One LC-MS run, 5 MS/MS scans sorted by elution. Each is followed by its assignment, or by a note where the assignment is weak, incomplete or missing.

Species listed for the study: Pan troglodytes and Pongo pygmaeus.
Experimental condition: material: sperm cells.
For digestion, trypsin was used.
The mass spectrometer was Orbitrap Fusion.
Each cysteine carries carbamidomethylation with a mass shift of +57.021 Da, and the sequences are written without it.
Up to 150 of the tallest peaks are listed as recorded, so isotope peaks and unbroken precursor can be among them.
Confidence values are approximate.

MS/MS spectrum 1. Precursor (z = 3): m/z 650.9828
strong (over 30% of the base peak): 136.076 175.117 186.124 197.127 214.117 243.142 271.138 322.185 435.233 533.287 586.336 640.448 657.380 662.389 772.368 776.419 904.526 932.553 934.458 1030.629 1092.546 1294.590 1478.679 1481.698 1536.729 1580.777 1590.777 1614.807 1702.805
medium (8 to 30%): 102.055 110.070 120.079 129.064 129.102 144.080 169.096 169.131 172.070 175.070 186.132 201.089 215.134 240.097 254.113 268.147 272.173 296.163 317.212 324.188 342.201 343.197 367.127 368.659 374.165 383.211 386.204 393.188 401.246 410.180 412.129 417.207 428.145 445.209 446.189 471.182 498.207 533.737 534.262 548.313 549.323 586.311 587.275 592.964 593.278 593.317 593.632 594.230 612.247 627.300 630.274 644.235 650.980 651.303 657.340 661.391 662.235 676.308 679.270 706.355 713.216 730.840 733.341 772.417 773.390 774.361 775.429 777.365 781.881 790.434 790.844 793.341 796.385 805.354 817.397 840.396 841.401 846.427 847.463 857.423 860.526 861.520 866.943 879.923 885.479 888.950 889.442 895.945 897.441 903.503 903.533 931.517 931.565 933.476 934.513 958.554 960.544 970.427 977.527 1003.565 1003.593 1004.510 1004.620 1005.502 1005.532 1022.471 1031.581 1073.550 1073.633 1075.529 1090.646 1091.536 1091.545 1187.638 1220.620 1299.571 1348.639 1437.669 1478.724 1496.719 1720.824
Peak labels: nothing assigned
Likeliest peptide: no confident match
Measured neutral mass: 1949.927 Da

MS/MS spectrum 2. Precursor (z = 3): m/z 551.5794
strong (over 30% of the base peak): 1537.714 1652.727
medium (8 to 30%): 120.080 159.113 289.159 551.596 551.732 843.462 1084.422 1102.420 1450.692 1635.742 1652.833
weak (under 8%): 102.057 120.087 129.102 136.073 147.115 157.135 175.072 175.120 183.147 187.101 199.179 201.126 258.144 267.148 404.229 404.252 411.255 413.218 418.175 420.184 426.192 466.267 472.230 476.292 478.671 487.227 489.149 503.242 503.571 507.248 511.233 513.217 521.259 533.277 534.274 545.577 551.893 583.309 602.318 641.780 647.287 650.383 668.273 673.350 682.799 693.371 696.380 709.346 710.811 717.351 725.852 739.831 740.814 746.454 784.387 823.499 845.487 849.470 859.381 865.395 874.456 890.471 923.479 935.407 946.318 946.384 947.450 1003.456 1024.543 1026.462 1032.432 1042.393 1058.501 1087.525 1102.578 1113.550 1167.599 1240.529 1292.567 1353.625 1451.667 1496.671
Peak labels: nothing assigned
Likeliest peptide: unidentified
Measured neutral mass: 1651.716 Da

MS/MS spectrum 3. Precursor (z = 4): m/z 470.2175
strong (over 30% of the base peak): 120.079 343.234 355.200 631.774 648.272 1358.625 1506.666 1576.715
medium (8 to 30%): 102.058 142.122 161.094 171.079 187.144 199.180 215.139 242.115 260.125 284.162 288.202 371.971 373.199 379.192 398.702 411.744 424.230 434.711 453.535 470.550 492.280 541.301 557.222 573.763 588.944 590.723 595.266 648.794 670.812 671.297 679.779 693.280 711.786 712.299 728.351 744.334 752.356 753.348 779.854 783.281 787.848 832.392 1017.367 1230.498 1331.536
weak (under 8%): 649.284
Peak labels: y11 at 1358.625 | imm. F at 120.079 | y3 at 343.234 | y13 at 1576.715 | b4-H2O at 355.200 | y12 2+ at 753.348 | y11-NH3 2+ at 671.297 | y6 2+ at 373.199 | b2 at 215.139 | internal TSA-H2O at 242.115 | a2 at 187.144 | b3-H2O at 284.162 | y12-H2O 2+ at 744.334 | internal TSA at 260.125 | y11-H2O 2+ at 670.812 | y13-H2O 2+ at 779.854
Likeliest peptide: LTSAFPDSLYECLPVK, carrying a potassium ion in place of a proton (+37.956 Da) at an undetermined site
Assignment confidence: very low, 30%
Measured neutral mass: 1876.841 Da

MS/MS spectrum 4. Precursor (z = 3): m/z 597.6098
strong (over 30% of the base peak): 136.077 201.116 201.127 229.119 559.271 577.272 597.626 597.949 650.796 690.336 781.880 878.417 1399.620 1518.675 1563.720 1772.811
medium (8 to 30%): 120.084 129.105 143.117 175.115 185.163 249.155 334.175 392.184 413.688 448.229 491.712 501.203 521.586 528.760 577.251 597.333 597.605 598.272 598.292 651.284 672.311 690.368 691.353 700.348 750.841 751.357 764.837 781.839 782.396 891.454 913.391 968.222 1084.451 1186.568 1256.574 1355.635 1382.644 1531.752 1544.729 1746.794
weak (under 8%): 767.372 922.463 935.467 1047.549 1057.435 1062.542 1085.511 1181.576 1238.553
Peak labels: a2 at 201.127 | y4 at 577.272 | imm. Y at 136.077 | b2 at 229.119 | y11 2+ at 650.796 | y4-H2O at 559.271 | y13 2+ at 781.880 | y13-H2O at 1544.729 | y5 at 690.368 | y3 at 448.229 | y12-NH3 at 1382.644 | b3 at 392.184 | y12 2+ at 700.348 | b8 at 913.391 | internal YVA at 334.175 | y9 at 1062.542
Likeliest peptide: DLYVAEALSTLESWR with a potassium ion in place of a proton (+37.956 Da) (unlocalised)
Assignment confidence: high, 90%
Measured neutral mass: 1789.808 Da

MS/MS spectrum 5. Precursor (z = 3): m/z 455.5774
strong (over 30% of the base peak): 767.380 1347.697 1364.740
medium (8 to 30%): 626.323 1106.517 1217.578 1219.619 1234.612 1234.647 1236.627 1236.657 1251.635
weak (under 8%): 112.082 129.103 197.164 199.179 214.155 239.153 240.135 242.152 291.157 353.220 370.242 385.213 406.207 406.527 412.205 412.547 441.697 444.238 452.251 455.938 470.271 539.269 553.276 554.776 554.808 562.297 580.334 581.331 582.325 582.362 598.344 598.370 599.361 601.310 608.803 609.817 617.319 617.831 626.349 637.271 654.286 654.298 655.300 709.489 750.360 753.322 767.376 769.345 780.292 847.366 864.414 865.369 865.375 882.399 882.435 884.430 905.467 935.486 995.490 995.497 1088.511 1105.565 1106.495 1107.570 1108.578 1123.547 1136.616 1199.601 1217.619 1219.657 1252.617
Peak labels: nothing assigned
Likeliest peptide: not identified
Measured neutral mass: 1363.710 Da